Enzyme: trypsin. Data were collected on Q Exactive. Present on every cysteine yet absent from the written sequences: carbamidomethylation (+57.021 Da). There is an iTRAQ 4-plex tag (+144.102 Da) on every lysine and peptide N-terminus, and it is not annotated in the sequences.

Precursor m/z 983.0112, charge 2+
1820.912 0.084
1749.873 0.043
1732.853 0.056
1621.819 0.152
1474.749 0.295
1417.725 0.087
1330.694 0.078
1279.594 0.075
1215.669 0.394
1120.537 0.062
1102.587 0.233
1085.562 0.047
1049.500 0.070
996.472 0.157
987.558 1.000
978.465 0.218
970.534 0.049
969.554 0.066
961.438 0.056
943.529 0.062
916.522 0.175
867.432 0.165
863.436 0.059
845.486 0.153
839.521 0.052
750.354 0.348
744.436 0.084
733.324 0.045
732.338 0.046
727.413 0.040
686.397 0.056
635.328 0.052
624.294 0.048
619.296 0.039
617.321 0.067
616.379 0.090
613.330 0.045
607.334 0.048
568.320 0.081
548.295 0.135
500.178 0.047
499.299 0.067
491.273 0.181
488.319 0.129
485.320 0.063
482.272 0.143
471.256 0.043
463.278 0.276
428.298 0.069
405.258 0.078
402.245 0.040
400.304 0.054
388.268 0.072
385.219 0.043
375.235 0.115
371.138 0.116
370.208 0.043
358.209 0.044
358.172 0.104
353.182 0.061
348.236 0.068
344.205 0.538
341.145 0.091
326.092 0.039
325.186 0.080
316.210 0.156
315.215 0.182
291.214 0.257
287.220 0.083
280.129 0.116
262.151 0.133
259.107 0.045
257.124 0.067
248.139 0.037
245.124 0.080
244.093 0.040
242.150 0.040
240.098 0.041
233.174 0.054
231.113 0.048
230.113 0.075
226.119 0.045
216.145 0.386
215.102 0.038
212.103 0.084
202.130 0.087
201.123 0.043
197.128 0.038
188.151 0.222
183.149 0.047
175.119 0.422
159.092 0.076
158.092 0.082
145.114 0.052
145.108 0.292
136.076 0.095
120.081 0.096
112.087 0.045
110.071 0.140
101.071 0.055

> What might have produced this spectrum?
AQFGSDLDAATQQLLSR, high, 99%

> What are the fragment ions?
987.558 (y9), 344.205 (b2), 175.119 (y1), 1215.669 (y11), 216.145 (b1), 750.354 (b6), 1474.749 (y14), 145.108 (cleaved tag), 463.278 (a3), 1102.587 (y10), 188.151 (a1), 978.465 (b8), 491.273 (b3), 916.522 (y8), 316.210 (a2), 845.486 (y7), 1621.819 (y15), 548.295 (b4), 262.151 (y2), 488.319 (y4), 375.235 (y3), 358.172 (int. TQQ), 120.081 (Imm-F), 616.379 (y5), 1417.725 (y13), 212.103 (int. TQ-H2O), 744.436 (y6), 158.092 (y1-NH3), 245.124 (y2-NH3), 1330.694 (y12), 230.113 (int. TQ), 1049.500 (b9), 257.124 (int. QQ), 617.321 (b5-H2O), 969.554 (y9-H2O), 1120.537 (b10), 863.436 (b7), 1732.853 (y16-NH3), 961.438 (b8-NH3), 101.071 (Imm-Q), 635.328 (b5), 970.534 (y9-NH3), 607.334 (a5), 1085.562 (y10-NH3), 732.338 (b6-H2O), 112.087 (Imm-R-NH3), 733.324 (b6-NH3), 358.209 (y3-NH3), 1749.873 (y16), 471.256 (int. TQQL), 201.123 (int. LS), 370.208 (int. QQL), 727.413 (y6-NH3), 242.150 (int. QL)